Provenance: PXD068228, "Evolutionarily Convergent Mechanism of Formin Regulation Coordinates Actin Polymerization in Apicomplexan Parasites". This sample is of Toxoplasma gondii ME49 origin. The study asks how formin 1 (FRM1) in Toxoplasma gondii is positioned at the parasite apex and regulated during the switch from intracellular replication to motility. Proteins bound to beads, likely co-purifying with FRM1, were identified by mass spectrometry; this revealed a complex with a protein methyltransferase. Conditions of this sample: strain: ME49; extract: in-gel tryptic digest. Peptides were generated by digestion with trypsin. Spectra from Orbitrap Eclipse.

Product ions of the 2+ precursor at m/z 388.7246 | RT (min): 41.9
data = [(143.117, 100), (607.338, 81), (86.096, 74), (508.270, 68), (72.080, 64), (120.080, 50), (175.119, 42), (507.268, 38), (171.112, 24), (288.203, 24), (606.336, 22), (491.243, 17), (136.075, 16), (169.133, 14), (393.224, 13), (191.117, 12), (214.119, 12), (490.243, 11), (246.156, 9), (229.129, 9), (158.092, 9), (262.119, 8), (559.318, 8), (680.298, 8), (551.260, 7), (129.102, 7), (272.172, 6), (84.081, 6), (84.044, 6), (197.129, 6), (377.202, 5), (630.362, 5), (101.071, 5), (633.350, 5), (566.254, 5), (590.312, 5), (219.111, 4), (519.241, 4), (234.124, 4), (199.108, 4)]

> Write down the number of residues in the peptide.
Length: 7 residues.

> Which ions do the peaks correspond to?
y1 = 175.119; y2 = 246.156; y3 = 393.224; y4 = 507.268; y5 = 606.336; b2 = 171.112; y1-NH3 = 158.092; y2-NH3 = 229.129; y4-NH3 = 490.243; a2 = 143.117; int FA-CO = 191.117; int VN = 214.119; int FA = 219.111; int NF-CO = 234.124; int NF = 262.119; imm. V = 72.080; imm. L/I = 86.096; imm. F = 120.080

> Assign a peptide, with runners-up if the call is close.
GLVNFAR
Confidence in the match: 0.99